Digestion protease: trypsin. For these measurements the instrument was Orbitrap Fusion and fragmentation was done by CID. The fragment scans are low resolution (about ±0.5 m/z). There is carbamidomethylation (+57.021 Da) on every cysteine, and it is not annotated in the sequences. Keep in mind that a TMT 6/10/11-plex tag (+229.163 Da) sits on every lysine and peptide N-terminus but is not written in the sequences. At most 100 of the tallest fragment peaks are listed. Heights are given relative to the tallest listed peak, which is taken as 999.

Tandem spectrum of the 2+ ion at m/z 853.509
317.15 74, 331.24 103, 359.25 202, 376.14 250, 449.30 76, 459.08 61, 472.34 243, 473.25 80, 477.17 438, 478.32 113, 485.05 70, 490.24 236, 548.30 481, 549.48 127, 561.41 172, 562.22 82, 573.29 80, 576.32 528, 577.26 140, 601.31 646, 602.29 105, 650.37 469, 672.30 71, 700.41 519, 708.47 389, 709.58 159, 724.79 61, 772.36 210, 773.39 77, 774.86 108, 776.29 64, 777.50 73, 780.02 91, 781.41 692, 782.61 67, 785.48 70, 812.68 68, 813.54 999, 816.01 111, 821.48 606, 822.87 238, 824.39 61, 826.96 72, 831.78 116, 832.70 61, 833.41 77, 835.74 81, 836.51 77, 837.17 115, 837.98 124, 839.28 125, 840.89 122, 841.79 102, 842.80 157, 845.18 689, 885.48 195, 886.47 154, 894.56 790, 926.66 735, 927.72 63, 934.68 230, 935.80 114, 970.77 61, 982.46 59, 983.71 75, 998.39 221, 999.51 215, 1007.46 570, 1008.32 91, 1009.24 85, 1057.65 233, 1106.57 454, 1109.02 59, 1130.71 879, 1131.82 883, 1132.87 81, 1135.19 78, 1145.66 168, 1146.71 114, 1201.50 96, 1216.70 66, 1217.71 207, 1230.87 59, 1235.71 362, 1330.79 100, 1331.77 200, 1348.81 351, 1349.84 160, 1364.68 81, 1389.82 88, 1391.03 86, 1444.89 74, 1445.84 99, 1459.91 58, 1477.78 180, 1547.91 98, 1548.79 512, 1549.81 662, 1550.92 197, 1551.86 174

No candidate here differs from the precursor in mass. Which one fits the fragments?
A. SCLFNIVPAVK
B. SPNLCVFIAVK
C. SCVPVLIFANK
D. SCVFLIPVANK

Choice C, SCVPVLIFANK. The b and y ions that match come to 6 for A, 4 for B, 17 for C and 13 for D.

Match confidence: 99%
Explained peaks: 1130.71 (y8) | 821.48 (y5) | 576.32 (b3) | 548.30 (a3) | 477.17 (b2) | 708.47 (y4) | 376.14 (y1) | 472.34 (y2-H2O) | 490.24 (y2) | 934.68 (y6) | 772.36 (b5) | 359.25 (y1-NH3) | 885.48 (b6) | 561.41 (y3) | 1145.66 (b8) | 709.58 (y4 M+1) | 577.26 (b3 M+1) | 935.80 (y6 M+1) | 1146.71 (b8 M+1) | 478.32 (b2 M+1) | 1330.79 (b10) | 1389.82 (y10) | 562.22 (y3 M+1) | 773.39 (b5 M+1) | 449.30 (a2) | 317.15 (b1) | 1216.70 (b9)